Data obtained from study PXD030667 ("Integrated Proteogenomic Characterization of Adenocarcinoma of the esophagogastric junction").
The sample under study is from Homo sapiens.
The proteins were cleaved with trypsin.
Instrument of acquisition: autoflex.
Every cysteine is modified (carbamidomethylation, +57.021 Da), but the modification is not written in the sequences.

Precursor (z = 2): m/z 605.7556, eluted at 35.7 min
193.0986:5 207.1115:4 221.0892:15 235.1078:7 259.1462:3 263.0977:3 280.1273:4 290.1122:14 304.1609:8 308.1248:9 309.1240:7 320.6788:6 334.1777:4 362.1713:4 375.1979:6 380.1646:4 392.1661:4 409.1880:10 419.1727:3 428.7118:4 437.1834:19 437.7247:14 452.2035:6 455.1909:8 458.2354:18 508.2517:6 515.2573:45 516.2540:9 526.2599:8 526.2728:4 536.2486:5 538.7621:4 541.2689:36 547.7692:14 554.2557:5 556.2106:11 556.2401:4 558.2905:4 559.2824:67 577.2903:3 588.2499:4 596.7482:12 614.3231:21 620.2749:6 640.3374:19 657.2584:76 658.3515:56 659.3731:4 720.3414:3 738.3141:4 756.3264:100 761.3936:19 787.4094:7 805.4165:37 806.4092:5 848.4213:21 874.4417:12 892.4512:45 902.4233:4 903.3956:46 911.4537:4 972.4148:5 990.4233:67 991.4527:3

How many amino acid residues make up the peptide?
A total of 10 residues.

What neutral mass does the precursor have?
Evaluating 2 × (m/z − 1.00728) gives 1209.497 Da.

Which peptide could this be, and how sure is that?
GYSFVTT[+79.9663]AER [almost certain, 99%]

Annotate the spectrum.
304.1609 y2
375.1979 y3
556.2106 y4
657.2584 y5
756.3264 y6
903.3956 y7
452.2035 y7++
990.4233 y8
221.0892 b2
308.1248 b3
455.1909 b4
554.2557 b5
458.2354 y4-H3PO4
559.2824 y5-H3PO4
658.3515 y6-H3PO4
738.3141 y6-H2O
805.4165 y7-H3PO4
892.4512 y8-H3PO4
972.4148 y8-H2O
290.1122 b3-H2O
437.1834 b4-H2O
536.2486 b5-H2O
193.0986 a2
280.1273 a3
596.7482 precursor-H2O++
207.1115 internal-SF-CO
235.1078 internal-SF
334.1777 internal-SFV